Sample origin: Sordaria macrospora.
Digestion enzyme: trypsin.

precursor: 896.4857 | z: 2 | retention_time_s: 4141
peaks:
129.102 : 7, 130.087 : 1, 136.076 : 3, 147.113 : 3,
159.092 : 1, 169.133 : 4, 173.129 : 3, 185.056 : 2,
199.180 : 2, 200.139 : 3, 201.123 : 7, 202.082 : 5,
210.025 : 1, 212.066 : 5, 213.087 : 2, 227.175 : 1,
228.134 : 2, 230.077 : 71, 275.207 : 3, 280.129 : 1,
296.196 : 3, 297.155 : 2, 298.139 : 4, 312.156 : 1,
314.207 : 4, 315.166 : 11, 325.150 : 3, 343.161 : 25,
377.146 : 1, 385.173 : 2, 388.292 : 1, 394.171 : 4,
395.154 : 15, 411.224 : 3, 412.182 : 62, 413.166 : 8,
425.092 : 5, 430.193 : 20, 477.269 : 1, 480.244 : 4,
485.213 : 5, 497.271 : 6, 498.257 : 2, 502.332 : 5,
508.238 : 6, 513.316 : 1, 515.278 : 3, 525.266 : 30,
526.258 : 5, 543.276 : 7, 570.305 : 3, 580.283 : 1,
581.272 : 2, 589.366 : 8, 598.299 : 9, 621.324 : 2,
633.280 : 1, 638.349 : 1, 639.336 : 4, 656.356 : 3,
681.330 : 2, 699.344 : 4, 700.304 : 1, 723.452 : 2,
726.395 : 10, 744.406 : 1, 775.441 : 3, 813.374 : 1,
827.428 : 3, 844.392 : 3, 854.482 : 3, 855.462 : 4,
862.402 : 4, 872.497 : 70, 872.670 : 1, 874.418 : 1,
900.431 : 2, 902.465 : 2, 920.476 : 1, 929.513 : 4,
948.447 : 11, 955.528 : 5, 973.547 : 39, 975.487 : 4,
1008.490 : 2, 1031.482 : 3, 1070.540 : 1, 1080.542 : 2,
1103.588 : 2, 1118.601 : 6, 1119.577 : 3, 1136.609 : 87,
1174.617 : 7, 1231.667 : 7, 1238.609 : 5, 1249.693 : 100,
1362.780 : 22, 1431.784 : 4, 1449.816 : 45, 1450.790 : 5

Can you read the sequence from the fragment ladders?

The precursor has m/z 896.4857 and charge 2+, which gives a neutral mass of 1790.957 Da.

y series, reading in from the C-terminus, initial value water plus a proton (19.018):
y1 147.113: +128.095 = K
y2 275.207: +128.094 = K
y3 388.292: +113.085 = L/I
y4 502.332: +114.040 = N
y5 589.366: +87.034 = S
y6 775.441: +186.075 = W
y7 872.497: +97.056 = P
y8 973.547: +101.050 = T
y9 1136.609: +163.062 = Y
y10 1249.693: +113.084 = L/I
y11 1362.780: +113.087 = L/I
y12 1449.816: +87.036 = S
Step from the last y ion to MH+: 342.15 = an unassigned stretch

b ladder, starting at 1.007 for a proton, read from the N-terminus:
b2 230.077: +229.070 = a mass that would fit D + N
b3 343.161: +113.084 = L/I
b4 430.193: +87.032 = S
b5 543.276: +113.083 = L/I
b6 656.356: +113.080 = L/I
b8 920.476: +264.120 = a mass that would fit T + Y

Together the steps give <229.070>LSLLYTPWSNLKK, with each open stretch written as its mass. L is written for L/I.

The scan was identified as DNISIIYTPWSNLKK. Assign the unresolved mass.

229.070: DN, 229.070 by calculation
Whole peptide: calculated 1790.957 Da, measured 1790.957.

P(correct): 99%
Peak assignments:
y1-H2O+	129.102
y1-NH3+	130.087
imm. Y	136.076
y1+	147.113
imm. W	159.092
int. IS-CO	173.129
int. II-CO	199.180
int. NI-CO	200.139
int. IS	201.123
a2+	202.082
b2-H2O+	212.066
int. II	227.175
int. NI	228.134
b2+	230.077
y2+	275.207
int. ISI-H2O	296.196
int. ISI	314.207
a3+	315.166
b3-H2O+	325.150
b3+	343.161
y3+	388.292
b4-H2O+	412.182
b4-NH3+	413.166
b4+	430.193
int. SIIY	477.269
int. PWSN	485.213
y4+	502.332
a5+	515.278
b5-H2O+	525.266
b5+	543.276
y5+	589.366
int. PWSNL	598.299
b6-H2O+	638.349
b6-NH3+	639.336
b6+	656.356
int. PWSNLK	726.395
y6+	775.441
y7-H2O+	854.482
y7+	872.497
b8-H2O+	902.465
b8+	920.476
y8-H2O+	955.528
y8+	973.547
y9-H2O+	1118.601
y9-NH3+	1119.577
y9+	1136.609
y10+	1249.693
y11+	1362.780
y12+	1449.816